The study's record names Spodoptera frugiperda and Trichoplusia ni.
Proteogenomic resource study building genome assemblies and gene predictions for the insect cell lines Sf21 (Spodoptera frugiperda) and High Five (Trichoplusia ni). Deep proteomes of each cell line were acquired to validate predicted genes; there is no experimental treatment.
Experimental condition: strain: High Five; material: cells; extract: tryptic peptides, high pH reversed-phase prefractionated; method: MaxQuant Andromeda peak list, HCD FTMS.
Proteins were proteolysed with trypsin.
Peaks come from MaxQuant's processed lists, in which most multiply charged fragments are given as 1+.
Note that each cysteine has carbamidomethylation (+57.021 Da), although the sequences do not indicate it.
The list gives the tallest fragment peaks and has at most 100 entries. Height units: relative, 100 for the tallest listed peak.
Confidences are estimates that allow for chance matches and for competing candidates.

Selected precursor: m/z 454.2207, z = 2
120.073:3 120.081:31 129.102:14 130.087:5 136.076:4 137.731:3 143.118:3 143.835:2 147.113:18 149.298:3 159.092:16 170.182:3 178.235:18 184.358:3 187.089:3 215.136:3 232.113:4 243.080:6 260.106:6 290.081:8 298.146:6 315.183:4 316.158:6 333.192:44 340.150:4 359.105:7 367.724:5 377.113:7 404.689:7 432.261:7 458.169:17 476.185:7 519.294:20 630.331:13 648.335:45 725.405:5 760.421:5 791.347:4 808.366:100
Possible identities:
#1 VCESVWK | high, 99%
Modifications: only the fixed ones; Precursor mass error: -0.1 ppm; Intensity explained: 77%; Backbone bonds with an ion: 6 of 6; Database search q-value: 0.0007; Source protein: Uncharacterized protein RAB5IF homolog (LOC113497728, A0A7E5VY62); Residues: 16-22; Protein's organism: Trichoplusia ni; Order not fixed by the main ion series: none
Peak identities:
- y1-H2O, 129.102
- y1-NH3, 130.087
- y1, 147.113
- imm(W), 159.092
- a2, 232.113
- b2, 260.106
- internal-CE, 290.081
- y2-H2O, 315.183
- y5-NH3^2+, 316.158
- y2, 333.192
- internal-CES-H2O, 359.105
- internal-CES, 377.113
- y6^2+, 404.689
- y3, 432.261
- b4-H2O, 458.169
- b4, 476.185
- y4, 519.294
- y5-H2O, 630.331
- y5, 648.335
- y6-NH3, 791.347
- y6, 808.366